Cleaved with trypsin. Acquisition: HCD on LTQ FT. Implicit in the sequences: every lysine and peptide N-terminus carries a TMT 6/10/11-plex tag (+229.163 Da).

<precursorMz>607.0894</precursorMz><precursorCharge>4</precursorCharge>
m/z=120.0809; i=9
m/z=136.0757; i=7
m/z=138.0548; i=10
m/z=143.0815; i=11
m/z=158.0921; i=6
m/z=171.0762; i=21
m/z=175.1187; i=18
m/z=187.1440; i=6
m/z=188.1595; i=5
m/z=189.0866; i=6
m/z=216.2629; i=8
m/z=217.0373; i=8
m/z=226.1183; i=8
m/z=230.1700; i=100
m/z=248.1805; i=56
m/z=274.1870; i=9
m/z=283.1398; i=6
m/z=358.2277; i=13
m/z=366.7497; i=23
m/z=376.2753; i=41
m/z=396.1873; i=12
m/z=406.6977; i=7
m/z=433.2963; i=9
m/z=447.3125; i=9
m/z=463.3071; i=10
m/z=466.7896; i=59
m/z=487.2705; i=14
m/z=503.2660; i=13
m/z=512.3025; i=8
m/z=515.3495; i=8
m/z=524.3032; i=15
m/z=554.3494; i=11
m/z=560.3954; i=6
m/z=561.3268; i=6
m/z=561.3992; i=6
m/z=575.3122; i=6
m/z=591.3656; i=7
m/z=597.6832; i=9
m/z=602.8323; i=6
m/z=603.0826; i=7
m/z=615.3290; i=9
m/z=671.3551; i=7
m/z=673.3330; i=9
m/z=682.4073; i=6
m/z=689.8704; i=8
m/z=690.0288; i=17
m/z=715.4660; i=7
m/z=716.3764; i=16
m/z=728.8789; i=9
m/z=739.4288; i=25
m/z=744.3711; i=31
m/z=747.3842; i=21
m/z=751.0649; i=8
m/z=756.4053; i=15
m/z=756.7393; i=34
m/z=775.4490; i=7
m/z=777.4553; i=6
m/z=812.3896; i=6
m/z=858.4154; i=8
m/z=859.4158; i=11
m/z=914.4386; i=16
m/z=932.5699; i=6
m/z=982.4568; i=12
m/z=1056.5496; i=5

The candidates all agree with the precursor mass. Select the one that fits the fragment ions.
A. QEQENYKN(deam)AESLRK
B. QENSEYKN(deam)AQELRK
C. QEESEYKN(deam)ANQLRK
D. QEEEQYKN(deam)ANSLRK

A fits best. b and y ion matches: 13 for A, 4 for B, 4 for C and 5 for D.

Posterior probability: 0.99
Assignments:
immonium Y: 136.0757
whole tag: 230.1700
b1: 358.2277
y4++: 366.7497
y1: 376.2753
y6++: 466.7896
b2: 487.2705
y2-NH3: 515.3495
y7++: 524.3032
y10+++: 561.3268
precursor-NH3++++: 602.8323
precursor-NH3++++ iso1: 603.0826
b3: 615.3290
b7++: 689.8704
y4-NH3: 715.4660
a4: 716.3764
b4: 744.3711
b8++: 747.3842
b5: 858.4154
y6: 932.5699